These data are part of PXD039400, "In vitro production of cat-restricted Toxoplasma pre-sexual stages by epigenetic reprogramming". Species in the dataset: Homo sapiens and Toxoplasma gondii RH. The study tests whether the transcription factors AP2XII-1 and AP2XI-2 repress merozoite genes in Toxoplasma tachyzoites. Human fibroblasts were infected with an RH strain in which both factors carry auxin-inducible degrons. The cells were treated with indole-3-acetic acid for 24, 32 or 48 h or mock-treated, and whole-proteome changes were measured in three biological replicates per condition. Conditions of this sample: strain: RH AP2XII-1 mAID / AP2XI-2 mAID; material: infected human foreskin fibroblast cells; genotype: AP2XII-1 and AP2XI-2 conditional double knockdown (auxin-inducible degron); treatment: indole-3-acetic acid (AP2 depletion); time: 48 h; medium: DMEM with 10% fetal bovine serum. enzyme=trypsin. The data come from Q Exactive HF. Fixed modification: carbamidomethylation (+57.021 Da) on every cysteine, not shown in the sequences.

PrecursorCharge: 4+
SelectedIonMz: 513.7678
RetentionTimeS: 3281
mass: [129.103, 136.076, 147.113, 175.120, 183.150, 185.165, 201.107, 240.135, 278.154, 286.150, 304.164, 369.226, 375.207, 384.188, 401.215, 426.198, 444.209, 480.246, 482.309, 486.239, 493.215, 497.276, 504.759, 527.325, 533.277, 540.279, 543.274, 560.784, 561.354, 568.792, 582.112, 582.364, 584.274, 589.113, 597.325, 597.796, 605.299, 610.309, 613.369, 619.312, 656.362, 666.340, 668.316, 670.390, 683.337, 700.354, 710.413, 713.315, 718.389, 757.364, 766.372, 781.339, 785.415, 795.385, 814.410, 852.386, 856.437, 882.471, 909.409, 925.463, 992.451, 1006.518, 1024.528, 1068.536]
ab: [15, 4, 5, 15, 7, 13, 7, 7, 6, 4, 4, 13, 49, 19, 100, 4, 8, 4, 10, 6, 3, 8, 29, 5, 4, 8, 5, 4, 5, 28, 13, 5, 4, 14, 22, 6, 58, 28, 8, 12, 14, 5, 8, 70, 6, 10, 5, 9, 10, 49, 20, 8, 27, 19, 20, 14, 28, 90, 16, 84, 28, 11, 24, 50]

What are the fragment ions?
y1 +K = 147.113, y2 +M = 278.154, y3 +P = 375.207, y5 +TE = 605.299, y6 +I = 718.389, b5 = 527.325, b9 2+ = 504.759, b10 2+ +A = 540.279, b11 2+ +G = 568.792, b12 2+ +T = 619.312, y1-H2O = 129.103, y4-H2O = 486.239, b12-H2O 2+ = 610.309

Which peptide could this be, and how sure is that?
KVGIEQTHDAGTPITEPMK
Match confidence: 99%
Close rivals: none
Further peaks fit a co-eluting peptide: LVEKGEPDGVLPER, 3+, precursor 513.28. Ions: y1 = 175.120, y2 = 304.164, y3 = 401.215, y5 = 613.369, b6 = 656.362, y6 = 670.390, y7 = 785.415, y8 = 882.471, b9 = 925.463, b10 = 1024.528, y10 = 1068.536